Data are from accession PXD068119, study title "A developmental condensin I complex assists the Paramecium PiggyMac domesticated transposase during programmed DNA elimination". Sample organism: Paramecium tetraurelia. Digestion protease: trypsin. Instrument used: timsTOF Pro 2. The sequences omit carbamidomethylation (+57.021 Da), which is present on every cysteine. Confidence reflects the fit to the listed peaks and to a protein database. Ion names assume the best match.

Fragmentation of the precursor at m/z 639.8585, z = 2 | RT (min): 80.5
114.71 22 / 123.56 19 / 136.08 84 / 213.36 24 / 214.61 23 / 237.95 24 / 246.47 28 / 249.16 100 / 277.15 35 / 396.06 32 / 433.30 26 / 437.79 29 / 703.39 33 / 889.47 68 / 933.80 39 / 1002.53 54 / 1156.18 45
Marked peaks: 136.08 imm. Y; 249.16 a(2); 277.15 b(2); 703.39 y(6); 889.47 y(7)
Possible peptides:
1) LYIWNITDLK | 90%
Modifications: none
Calculated mass: 1277.7020 Da
Precursor mass error: +0.4 ppm
Bond coverage: 3 of 9
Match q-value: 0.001
Source protein: Chromosome undetermined scaffold_48, whole genome shotgun sequence (GSPATT00016207001, Q6PRD4)
Residues the ladder does not order: L1-Y2, N5-K10